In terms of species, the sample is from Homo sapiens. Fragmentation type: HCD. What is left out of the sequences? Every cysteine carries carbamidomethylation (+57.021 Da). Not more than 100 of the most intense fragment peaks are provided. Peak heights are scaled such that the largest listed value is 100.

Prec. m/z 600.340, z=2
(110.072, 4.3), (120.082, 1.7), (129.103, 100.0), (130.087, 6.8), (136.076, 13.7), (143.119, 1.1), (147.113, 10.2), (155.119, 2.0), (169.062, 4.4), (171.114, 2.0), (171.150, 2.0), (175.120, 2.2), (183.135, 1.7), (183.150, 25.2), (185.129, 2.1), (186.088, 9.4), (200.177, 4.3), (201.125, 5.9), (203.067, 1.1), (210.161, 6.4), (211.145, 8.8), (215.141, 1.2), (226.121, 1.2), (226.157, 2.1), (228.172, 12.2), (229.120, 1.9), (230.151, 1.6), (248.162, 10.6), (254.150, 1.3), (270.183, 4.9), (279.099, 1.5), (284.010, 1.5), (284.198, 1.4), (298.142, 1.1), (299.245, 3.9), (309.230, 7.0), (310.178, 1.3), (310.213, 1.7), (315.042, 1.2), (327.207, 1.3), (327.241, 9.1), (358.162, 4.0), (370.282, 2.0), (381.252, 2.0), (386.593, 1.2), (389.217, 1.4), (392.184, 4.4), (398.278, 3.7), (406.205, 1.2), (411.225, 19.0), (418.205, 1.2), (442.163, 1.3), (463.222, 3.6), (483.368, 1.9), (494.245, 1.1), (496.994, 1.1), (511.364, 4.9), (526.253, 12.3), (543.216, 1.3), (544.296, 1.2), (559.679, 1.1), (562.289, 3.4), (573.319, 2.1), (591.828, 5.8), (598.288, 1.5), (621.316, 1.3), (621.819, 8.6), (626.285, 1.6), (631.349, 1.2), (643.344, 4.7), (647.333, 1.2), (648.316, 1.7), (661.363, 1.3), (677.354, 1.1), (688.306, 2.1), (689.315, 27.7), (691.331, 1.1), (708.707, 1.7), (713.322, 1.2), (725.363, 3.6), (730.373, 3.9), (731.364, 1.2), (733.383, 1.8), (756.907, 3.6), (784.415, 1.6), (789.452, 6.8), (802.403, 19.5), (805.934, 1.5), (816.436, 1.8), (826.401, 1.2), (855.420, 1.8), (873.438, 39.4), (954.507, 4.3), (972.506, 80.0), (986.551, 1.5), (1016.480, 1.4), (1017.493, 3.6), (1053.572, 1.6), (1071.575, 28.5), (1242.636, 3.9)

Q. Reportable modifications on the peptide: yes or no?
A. Nope.

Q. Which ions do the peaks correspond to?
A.
- 129.10: y(1)-18
- 130.09: y(1)-17
- 136.08: immonium Y
- 143.12: int VA-28
- 147.11: y(1)
- 171.11: int VA
- 185.13: int AI
- 200.18: a(2)
- 210.16: b(2)-18
- 211.15: b(2)-17
- 228.17: b(2)
- 230.15: y(2)-18
- 248.16: y(2)
- 270.18: int VVA
- 279.10: int YD
- 284.20: int VAI
- 299.25: a(3)
- 309.23: b(3)-18
- 310.21: b(3)-17
- 327.24: b(3)
- 370.28: a(4)
- 381.25: b(4)-17
- 392.18: int IYD
- 398.28: b(4)
- 411.23: y(3)
- 442.16: int YDY
- 463.22: int AIYD
- 483.37: a(5)
- 511.36: b(5)
- 526.25: y(4)
- 591.83: parent-17(2+)
- 689.32: y(5)
- 789.45: b(7)
- 802.40: y(6)
- 873.44: y(7)
- 972.51: y(8)
- 1053.57: b(9)
- 1071.58: y(9)

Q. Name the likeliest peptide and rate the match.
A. KVVAIYDYTK
Est. probability: 0.99
Competing matches: none close